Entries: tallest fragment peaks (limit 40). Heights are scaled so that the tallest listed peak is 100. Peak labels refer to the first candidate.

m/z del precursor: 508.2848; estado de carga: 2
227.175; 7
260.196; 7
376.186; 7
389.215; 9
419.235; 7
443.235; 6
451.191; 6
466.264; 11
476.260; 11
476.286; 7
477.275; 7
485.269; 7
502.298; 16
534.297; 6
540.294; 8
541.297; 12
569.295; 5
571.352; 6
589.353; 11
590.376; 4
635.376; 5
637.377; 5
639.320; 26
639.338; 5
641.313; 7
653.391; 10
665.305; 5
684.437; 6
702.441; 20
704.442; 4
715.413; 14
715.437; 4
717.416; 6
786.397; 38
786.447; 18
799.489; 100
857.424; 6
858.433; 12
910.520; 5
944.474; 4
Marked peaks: 260.196 is y2; 589.353 is y5; 702.441 is y6; 799.489 is y7
Proposed sequence: TDPLLTDIK
P(correct): 99%
Other possibilities: none close
Mods: none
Theoretical neutral mass: 1014.5597 Da
Explained intensity: 30%
Bond coverage: 4 of 8
Protein match: Penicillin amidase (SAMN05444388_11122, A0A1M5T7V5)

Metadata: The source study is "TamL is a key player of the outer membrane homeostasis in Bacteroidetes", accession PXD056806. Derived from Flavobacterium johnsoniae. Sample details: medium: CYE medium. Peptides were produced with trypsin as the protease. Instrument | timsTOF Pro.